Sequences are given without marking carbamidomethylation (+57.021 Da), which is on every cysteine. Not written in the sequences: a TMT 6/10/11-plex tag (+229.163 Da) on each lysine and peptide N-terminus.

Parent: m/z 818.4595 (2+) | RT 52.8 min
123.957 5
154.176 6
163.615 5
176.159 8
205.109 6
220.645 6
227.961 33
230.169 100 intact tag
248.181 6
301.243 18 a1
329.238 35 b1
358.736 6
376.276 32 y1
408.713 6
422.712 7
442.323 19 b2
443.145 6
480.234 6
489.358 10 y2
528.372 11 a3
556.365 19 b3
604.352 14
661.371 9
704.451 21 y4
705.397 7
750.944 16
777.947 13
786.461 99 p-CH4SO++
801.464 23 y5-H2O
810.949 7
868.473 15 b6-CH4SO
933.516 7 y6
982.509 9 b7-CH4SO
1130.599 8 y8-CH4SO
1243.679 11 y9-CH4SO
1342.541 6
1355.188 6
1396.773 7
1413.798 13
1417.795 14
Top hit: VLNM(ox)NDNTLK
Assignment confidence: very high
Mods: oxidation on M4 | Molecular formula: C64[13C]8H124N16[15N]2O22S | Precursor error: -1.4 ppm | Observed mass: 1634.904 Da | Residues the ladder does not order: N5-D6, N7-T8

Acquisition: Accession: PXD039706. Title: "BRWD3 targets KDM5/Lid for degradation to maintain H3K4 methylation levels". The sample is from Drosophila melanogaster. Sample conditions: material: embryos; time: 18-24 h after egg laying; extract: anti-HA immunoprecipitation; mixed conditions: BRWD3-HA IP and Oregon-R control IP, 3 replicates each. Protease used: trypsin. The mass spectrometer used was Orbitrap Fusion, with HCD as the fragmentation method.